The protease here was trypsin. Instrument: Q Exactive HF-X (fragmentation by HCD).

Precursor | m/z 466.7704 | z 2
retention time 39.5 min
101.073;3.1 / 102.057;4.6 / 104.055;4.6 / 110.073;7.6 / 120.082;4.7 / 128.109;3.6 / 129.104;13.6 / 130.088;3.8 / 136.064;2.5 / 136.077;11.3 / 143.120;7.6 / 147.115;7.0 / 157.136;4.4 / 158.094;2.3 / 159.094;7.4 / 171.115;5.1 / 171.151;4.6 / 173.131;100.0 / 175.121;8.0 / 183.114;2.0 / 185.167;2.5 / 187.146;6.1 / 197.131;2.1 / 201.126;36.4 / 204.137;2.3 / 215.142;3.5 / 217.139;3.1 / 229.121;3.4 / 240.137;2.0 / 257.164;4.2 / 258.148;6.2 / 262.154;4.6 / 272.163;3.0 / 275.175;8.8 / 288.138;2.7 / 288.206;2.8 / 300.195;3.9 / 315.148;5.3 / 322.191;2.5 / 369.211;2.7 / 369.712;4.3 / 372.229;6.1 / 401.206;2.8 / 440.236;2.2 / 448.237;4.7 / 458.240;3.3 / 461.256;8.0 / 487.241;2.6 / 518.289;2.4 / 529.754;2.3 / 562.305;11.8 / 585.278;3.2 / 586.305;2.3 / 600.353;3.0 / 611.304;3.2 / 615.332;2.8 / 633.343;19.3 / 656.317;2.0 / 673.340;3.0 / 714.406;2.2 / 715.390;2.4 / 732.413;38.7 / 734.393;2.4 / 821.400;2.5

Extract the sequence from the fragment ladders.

The precursor ion (m/z 466.7704, charge 2+) has a neutral mass of 931.526 Da.

The y series goes from the C-terminus, and its starting value is water plus a proton (19.018):
y1 147.115: +128.097 = K
y2 275.175: +128.060 = Q
y3 461.256: +186.081 = W
y4 562.305: +101.049 = T
y5 633.343: +71.038 = A
y6 732.413: +99.070 = V
Final y -> MH+: 200.12 = a gap that may be L/I + S, or T + V (this step gives no order)

Beginning at a proton (1.007), read the b ions from the N-terminus:
b2 201.126: +200.119 = a gap that may be L/I + S, or T + V (this step gives no order)
b3 300.195: +99.069 = V

What the steps support is <gap 200.119>VATWQK; they leave the rest open.

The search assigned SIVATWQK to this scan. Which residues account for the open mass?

- SI: calculated 200.116, observed 200.119
Peptide mass: 931.513 Da (calculated).

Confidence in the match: near certain
Labelled peaks: 101.073: imm. Q, 129.104: y1-H2O, 130.088: y1-NH3, 143.120: int(VA-CO), 147.115: y1, 159.094: imm. W, 171.115: int(VA), 173.131: a2, 183.114: b2-H2O, 201.126: b2, 257.164: y2-H2O, 258.148: y2-NH3, 272.163: int(VAT), 275.175: y2, 288.138: int(TW), 300.195: b3, 315.148: int(WQ), 461.256: y3, 562.305: y4, 615.332: y5-H2O, 633.343: y5, 714.406: y6-H2O, 715.390: y6-NH3, 732.413: y6